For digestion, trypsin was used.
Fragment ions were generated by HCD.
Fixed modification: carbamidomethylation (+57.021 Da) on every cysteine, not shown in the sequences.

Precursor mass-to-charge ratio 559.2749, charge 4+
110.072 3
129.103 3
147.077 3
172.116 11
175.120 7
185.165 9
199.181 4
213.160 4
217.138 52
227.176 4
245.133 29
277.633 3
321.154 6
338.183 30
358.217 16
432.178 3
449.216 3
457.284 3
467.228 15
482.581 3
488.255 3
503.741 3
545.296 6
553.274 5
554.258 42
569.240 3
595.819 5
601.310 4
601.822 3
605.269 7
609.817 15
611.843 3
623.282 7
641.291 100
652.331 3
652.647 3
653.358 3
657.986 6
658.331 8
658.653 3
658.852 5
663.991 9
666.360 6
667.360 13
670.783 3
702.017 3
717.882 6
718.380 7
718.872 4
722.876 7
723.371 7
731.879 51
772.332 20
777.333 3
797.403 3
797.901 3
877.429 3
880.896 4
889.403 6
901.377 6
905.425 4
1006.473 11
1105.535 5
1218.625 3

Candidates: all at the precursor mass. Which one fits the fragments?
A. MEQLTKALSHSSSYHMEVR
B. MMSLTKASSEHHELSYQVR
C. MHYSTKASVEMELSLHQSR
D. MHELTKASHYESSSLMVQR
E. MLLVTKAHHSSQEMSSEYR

E (MLLVTKAHHSSQEMSSEYR). Count of matched b and y ions: 1 for A, 2 for B, 2 for C, 1 for D and 18 for E.

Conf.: high
Assignments:
m/z 175.120: y1
m/z 338.183: y2
m/z 467.228: y3
m/z 554.258: y4
m/z 277.633: y4^2
m/z 641.291: y5
m/z 772.332: y6
m/z 901.377: y7
m/z 670.783: y11^2
m/z 889.403: y15^2
m/z 663.991: y17^3
m/z 245.133: b2
m/z 358.217: b3
m/z 457.284: b4
m/z 667.360: b12^2
m/z 731.879: b13^2
m/z 488.255: b13^3
m/z 797.403: b14^2
m/z 449.216: y3-H2O
m/z 623.282: y5-H2O
m/z 880.896: y15-NH3^2
m/z 658.852: b12-NH3^2
m/z 722.876: b13-H2O^2
m/z 723.371: b13-NH3^2
m/z 217.138: a2
m/z 185.165: internal-LV-CO
m/z 199.181: internal-LL-CO
m/z 213.160: internal-LV
m/z 227.176: internal-LL
m/z 110.072: imm H
m/z 797.901: b14^2 isotope